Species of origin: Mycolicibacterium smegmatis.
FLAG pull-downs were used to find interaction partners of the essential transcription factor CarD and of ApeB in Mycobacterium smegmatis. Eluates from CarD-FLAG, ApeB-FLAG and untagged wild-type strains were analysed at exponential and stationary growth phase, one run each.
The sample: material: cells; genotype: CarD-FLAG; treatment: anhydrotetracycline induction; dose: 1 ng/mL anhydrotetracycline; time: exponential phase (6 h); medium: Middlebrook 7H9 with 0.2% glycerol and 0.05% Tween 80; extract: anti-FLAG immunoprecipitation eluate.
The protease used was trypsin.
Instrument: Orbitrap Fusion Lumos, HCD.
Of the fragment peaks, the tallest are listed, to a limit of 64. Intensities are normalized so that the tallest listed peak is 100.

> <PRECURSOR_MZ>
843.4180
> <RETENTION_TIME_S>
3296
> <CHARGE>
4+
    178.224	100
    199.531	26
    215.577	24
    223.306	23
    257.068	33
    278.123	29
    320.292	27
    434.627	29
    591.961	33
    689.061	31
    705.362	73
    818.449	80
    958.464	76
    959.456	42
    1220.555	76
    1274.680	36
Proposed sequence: LHPTQQILPPGMPGYEEFTLYPGPDMDKAK
Assignment confidence: tentative
Other contenders: none
Precursor neutral mass: 3369.643 Da
Fragment assignments: 818.45 [b7] | 1220.56 [y22^2+] | 958.46 [y9] | 705.36 [b6]